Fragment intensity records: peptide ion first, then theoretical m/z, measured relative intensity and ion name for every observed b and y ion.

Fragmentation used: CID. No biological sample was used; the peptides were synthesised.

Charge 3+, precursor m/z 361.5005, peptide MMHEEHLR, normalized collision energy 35
mz 175.119 intens 30 y1
mz 213.135 intens 30 y3++
mz 263.088 intens 50 b2
mz 277.656 intens 50 y4++
mz 288.203 intens 50 y2
mz 329.620 intens 20 b5++
mz 342.177 intens 20 y5++
mz 398.149 intens 30 b6++
mz 400.147 intens 20 b3
mz 410.707 intens 999 y6++
mz 425.262 intens 40 y3
mz 476.227 intens 859 y7++
mz 529.190 intens 40 b4
mz 554.305 intens 30 y4
mz 683.347 intens 60 y5

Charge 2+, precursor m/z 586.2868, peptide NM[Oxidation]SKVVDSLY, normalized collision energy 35
mz 182.081 intens 120 y1
mz 262.086 intens 110 b2
mz 288.644 intens 10 b5++
mz 295.165 intens 80 y2
mz 338.178 intens 10 b6++
mz 349.118 intens 20 b3
mz 382.197 intens 60 y3
mz 395.692 intens 30 b7++
mz 412.232 intens 20 y7++
mz 439.208 intens 180 b8++
mz 455.748 intens 20 y8++
mz 477.213 intens 110 b4
mz 495.750 intens 999 b9++
mz 497.224 intens 100 y4
mz 529.265 intens 100 y9++
mz 576.281 intens 260 b5
mz 596.293 intens 20 y5
mz 675.349 intens 230 b6
mz 695.361 intens 30 y6
mz 790.376 intens 120 b7
mz 823.456 intens 30 y7
mz 877.408 intens 180 b8
mz 910.488 intens 170 y8
mz 990.492 intens 360 b9

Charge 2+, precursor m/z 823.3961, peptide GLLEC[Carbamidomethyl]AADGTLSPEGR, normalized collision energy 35
mz 232.140 intens 30 y2
mz 284.197 intens 20 b3
mz 413.239 intens 30 b4
mz 458.236 intens 929 y4
mz 545.268 intens 999 y5
mz 617.280 intens 20 y12++
mz 658.352 intens 220 y6
mz 681.801 intens 90 y13++
mz 738.343 intens 100 y14++
mz 759.400 intens 110 y7
mz 816.421 intens 270 y8
mz 887.393 intens 30 b9
mz 931.448 intens 170 y9
mz 988.440 intens 50 b10
mz 1002.485 intens 140 y10
mz 1073.522 intens 100 y11
mz 1101.525 intens 270 b11
mz 1188.557 intens 350 b12
mz 1233.553 intens 90 y12
mz 1285.609 intens 10 b13
mz 1362.595 intens 20 y13
mz 1414.652 intens 40 b14
mz 1471.673 intens 10 b15